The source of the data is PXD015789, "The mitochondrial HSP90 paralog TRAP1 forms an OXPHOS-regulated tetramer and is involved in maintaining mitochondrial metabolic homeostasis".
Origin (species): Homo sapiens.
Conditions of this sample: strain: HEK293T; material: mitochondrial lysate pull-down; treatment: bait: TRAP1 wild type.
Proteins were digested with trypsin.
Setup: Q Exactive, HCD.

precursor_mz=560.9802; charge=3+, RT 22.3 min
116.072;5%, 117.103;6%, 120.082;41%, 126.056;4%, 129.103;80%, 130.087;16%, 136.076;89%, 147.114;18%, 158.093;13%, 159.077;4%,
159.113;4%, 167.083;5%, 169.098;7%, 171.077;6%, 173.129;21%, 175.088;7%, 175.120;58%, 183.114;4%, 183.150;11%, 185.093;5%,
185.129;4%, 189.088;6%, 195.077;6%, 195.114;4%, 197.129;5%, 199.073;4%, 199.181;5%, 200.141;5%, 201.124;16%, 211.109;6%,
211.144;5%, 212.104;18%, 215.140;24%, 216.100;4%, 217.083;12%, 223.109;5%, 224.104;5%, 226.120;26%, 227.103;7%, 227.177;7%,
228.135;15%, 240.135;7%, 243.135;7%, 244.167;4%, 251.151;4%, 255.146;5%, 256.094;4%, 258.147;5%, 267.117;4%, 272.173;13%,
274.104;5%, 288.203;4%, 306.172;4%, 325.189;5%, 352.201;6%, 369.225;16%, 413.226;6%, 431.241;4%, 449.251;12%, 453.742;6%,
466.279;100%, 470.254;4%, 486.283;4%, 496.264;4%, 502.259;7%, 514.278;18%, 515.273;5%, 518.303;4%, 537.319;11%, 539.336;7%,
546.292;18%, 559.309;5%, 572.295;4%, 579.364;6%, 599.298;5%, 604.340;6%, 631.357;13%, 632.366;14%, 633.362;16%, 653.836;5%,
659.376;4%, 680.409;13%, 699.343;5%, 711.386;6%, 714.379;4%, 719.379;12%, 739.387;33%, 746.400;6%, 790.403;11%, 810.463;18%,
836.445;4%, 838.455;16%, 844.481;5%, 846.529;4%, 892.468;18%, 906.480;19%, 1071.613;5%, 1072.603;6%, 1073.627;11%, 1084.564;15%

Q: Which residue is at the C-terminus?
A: Arginine (R).

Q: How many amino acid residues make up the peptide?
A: A total of 15 residues.

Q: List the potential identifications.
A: GRAQTPQVYTIPPPR (firm)

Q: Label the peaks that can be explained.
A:
175.120 → y1
272.173 → y2
369.225 → y3
466.279 → y4
579.364 → y5
680.409 → y6
413.226 → b4
514.278 → b5
306.172 → b6^2
739.387 → b7
838.455 → b8
158.093 → y1-NH3
255.146 → y2-NH3
352.201 → y3-NH3
449.251 → y4-NH3
496.264 → b5-H2O
1084.564 → b10-H2O
486.283 → a5
810.463 → a8
325.189 → int PQV
136.076 → Y immonium

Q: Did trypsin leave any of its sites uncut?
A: 1 (after R2).

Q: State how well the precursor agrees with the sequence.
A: The mass error is +4.8 ppm, as the calculated m/z is 560.9775.